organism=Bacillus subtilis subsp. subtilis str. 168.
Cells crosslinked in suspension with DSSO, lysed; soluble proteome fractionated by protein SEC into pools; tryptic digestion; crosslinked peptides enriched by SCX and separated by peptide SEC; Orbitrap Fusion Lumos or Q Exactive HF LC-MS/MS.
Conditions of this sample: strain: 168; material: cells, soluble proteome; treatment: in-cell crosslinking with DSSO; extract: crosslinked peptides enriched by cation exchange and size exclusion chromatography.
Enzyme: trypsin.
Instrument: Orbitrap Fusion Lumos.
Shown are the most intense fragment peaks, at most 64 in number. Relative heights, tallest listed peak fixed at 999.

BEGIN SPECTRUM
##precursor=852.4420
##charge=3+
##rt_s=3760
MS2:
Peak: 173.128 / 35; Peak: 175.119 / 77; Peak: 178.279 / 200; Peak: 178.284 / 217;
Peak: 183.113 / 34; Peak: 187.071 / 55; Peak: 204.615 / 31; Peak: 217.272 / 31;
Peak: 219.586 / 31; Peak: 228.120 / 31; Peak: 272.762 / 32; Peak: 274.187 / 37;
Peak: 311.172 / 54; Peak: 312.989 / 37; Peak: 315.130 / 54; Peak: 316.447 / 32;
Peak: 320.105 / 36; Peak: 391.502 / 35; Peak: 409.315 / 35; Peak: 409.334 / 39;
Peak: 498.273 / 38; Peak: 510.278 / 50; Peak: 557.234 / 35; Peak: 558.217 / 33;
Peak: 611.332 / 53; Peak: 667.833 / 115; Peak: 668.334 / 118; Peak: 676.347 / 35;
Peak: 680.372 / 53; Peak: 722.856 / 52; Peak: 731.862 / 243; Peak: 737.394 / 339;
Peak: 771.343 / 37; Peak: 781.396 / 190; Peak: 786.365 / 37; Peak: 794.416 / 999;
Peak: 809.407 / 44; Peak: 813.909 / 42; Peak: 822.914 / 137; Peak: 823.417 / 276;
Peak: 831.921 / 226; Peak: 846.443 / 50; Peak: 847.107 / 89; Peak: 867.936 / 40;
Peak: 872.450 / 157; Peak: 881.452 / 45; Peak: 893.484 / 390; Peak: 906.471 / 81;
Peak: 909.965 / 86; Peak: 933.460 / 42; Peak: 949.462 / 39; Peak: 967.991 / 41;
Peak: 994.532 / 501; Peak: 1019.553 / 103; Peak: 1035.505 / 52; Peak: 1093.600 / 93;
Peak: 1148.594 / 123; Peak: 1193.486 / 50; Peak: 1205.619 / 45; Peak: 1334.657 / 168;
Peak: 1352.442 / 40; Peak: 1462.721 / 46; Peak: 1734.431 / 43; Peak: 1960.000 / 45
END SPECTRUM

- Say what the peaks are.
  175.119 (y(1) +R), 274.187 (y(2) +V), 680.372 (y(6)), 737.394 (y(7) +G), 794.416 (y(8) +G), 893.484 (y(9) +V), 994.532 (y(10) +T), 1093.600 (y(11) +V), 611.332 (y(12) 2+ +Q), 906.471 (b(9)), 1019.553 (b(10) +L), 510.278 (b(10) 2+), 1148.594 (b(11) +E), 1205.619 (b(12) +G), 1334.657 (b(13) +E), 667.833 (b(13) 2+), 1462.721 (b(14) +Q), 731.862 (b(14) 2+), 781.396 (b(15) 2+ +V), 831.921 (b(16) 2+ +T), 881.452 (b(17) 2+ +V), 909.965 (b(18) 2+ +G), 722.856 (b(14)-H2O 2+), 822.914 (b(16)-H2O 2+), 872.450 (b(17)-H2O 2+), 846.443 (precursor-H2O 3+), 187.071 (int EG), 315.130 (int GEQ), 668.334 (b(13) 2+ 13C)

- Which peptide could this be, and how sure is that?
  LGAGLDHLELEGEQVTVGGGYSVVR, high

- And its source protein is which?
  UDP-N-acetylenolpyruvoylglucosamine reductase (murB, P18579), residues 83 to 107.

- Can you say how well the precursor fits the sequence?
  Since the calculated m/z is 852.4415, the error works out to +0.6 ppm.